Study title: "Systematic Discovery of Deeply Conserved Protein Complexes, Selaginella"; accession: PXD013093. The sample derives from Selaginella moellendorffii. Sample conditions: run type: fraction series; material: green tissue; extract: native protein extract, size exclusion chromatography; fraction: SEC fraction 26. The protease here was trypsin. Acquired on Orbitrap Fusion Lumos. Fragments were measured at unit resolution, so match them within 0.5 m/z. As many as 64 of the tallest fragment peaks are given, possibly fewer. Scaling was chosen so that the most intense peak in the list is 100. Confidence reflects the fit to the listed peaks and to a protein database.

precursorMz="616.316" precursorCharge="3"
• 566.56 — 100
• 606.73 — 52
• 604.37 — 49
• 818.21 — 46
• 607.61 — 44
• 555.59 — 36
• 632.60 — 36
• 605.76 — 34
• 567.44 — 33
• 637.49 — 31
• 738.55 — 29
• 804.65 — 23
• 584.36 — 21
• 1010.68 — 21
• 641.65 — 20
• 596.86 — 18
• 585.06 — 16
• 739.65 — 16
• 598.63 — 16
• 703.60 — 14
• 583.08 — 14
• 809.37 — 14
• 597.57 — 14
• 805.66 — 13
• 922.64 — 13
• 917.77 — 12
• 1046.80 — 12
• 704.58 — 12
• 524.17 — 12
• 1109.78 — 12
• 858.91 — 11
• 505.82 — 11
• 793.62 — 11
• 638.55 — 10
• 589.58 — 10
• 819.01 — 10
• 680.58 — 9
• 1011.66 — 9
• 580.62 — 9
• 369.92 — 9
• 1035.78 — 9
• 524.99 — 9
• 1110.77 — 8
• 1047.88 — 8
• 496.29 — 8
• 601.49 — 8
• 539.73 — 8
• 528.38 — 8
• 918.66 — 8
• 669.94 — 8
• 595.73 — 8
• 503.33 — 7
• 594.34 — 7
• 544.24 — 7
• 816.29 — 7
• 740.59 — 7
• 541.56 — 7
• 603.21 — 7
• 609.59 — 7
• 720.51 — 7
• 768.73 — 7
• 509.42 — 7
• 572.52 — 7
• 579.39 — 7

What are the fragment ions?
566.56 [y6], 818.21 [y16^2], 555.59 [b10^2], 632.60 [b12-H2O^2], 605.76 [b11^2], 567.44 [y6+i], 637.49 [y7], 738.55 [y8], 1010.68 [b9], 641.65 [b12^2], 739.65 [y8+i], 1109.78 [b10], 505.82 [b9^2], 638.55 [y7+i], 1011.66 [b9+i], 369.92 [y8^2], 1110.77 [b10+i], 669.94 [b13^2], 720.51 [y8-H2O], 509.42 [y5]

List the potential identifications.
VLVGHPDYEVTAGSAGFK 99%

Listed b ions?
b9, b10, b11, b12 and b13.

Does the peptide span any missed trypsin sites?
No.

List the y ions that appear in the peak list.
y5, y6, y7, y8 and y16.

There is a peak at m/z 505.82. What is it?
The peak at m/z 505.82 belongs to b9^2, i.e. the first 9 residues (VLVGHPDYE), charge 2+.